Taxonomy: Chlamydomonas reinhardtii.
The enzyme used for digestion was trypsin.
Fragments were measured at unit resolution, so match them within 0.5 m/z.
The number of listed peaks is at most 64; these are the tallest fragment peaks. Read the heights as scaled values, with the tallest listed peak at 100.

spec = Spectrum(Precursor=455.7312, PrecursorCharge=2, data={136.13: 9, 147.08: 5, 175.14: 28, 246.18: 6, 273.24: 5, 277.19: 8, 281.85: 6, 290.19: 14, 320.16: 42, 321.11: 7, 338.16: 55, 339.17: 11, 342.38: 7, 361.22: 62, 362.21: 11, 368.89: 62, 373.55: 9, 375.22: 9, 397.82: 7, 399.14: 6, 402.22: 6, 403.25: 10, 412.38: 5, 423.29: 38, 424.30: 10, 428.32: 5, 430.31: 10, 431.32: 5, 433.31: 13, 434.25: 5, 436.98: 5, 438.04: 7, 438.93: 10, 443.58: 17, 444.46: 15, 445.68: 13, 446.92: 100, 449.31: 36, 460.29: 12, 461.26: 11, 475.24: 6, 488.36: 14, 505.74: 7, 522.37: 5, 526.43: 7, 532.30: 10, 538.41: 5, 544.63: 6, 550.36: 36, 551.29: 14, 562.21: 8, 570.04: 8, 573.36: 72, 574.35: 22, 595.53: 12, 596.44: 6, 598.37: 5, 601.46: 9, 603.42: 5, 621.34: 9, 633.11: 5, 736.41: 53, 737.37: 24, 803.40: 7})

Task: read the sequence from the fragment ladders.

Converting the precursor at m/z 455.7312 (2+) to neutral mass gives 909.448 Da.

From the C-terminus, the y series, with water plus one proton (19.018) as its origin:
y2 290.19: +271.17 = a gap (could be D + R, in either order)
y3 361.22: +71.03 = A
y4 460.29: +99.07 = V
y5 573.36: +113.07 = L/I
y6 736.41: +163.05 = Y
Intact peptide (MH+) less the final y ion: 174.05 = possibly S + S

With a proton (1.007) as the starting point, the b ladder from the N-terminus reads:
b? 338.16: +337.15 = a gap of unknown composition
b? 550.36: +212.20 = a gap (could be D + P, or L/I + V, in either order)
b? 621.34: +70.98 = A
Mass difference, last b ion to MH+ minus H2O: 271.10 = a gap (could be D + R, in either order)

Sequence with mass gaps: <gap 174.05>YLVA<gap 271.17>. Any L could be I.

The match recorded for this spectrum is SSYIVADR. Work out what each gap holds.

Gap 174.05 -> SS (174.064)
Gap 271.17 -> DR (271.128)
Whole peptide: calculated 909.456 Da, measured 909.448.

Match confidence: almost certain
Assignments: 446.92 -> p-H2O^2; 573.36 -> y5; 368.89 -> y6^2; 361.22 -> y3; 338.16 -> b3; 736.41 -> y6; 320.16 -> b3-H2O; 550.36 -> b5; 175.14 -> b2 or y1; 737.37 -> y6 13C; 574.35 -> y5 13C; 551.29 -> b5 13C; 290.19 -> y2; 433.31 -> b4-H2O; 460.29 -> y4; 362.21 -> y3 13C; 532.30 -> b5-H2O; 136.13 -> immonium Y; 621.34 -> b6; 434.25 -> b4-H2O 13C; 522.37 -> a5; 603.42 -> b6-H2O; 147.08 -> a2; 273.24 -> y2-NH3; 412.38 -> y7^2